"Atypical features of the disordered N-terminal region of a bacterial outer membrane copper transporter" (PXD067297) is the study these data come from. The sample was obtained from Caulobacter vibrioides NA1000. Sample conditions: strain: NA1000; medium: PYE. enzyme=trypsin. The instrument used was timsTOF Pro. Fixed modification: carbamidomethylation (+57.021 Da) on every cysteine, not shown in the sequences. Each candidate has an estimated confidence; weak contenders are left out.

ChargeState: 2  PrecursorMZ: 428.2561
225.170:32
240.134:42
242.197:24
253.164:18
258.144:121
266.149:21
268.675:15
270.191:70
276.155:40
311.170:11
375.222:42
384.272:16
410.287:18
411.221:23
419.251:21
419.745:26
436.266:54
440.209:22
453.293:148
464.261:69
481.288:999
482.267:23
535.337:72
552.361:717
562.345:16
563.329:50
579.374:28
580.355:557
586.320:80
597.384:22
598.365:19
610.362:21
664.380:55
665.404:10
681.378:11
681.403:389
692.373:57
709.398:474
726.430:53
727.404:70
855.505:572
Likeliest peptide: RLPNVEK (0.95)
Elemental formula: C37H66N12O11
Calculated mass: 854.4974 Da
Explained intensity: 88%
From protein: Ribosome-binding ATPase YchF (ychF, A0A0H3C709)
Protein positions: 144-150
Protein's organism: Caulobacter vibrioides
Stretches of unproven order: R1-L2, P3-N4
Ions assigned:
ion	m/z
y2	276.155
y3	375.222
y5	586.320
b2	270.191
b4	481.288
b5	580.355
b6	709.398
y2-H2O	258.144
b2-NH3	253.164
b4-NH3	464.261
b5-H2O	562.345
b5-NH3	563.329
b6-NH3	692.373
a2	242.197
a4	453.293
a5	552.361
a6	681.403
prec-H2O^2+	419.251
prec-NH3^2+	419.745
prec	855.505
PNV internal	311.170